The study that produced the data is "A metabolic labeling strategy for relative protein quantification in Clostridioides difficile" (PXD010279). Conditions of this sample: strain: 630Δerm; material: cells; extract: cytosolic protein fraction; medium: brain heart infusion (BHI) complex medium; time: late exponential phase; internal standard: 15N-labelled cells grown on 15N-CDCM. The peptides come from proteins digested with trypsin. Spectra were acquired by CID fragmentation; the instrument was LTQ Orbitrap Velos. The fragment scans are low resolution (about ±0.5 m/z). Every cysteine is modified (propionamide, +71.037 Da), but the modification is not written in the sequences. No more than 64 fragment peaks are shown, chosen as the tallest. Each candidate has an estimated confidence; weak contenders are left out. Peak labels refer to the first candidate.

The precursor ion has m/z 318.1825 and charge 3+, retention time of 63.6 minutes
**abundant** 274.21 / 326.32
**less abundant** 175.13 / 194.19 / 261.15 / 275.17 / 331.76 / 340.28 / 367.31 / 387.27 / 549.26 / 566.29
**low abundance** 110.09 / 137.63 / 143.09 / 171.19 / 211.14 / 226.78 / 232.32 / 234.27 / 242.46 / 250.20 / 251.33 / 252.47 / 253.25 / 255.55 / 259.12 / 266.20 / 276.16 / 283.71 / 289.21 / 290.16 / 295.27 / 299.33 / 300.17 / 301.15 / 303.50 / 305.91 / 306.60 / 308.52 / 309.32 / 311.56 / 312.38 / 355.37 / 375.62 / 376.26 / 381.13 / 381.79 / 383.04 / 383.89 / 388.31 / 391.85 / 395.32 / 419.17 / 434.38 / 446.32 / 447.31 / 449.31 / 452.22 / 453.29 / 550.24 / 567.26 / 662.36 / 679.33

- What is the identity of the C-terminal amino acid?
  R, arginine.

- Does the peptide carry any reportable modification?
  Negative.

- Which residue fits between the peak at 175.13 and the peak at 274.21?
  It works out to 99.08, which fits valine (V) (residue mass 99.07).

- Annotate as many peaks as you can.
  143.09 (a2) | 175.13 (y1) | 194.19 (y3++) | 251.33 (y4++) | 274.21 (y2) | 283.71 (b6++) | 290.16 (b3-H2O) | 340.28 (b7++) | 387.27 (y3) | 388.31 (y3 13C) | 391.85 (y7++) | 452.22 (b5) | 453.29 (b5 13C) | 549.26 (b6-NH3) | 550.24 (b6-NH3 13C) | 566.29 (b6) | 567.26 (b6 13C)

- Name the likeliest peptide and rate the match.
  1. GIHSGNIVR 99%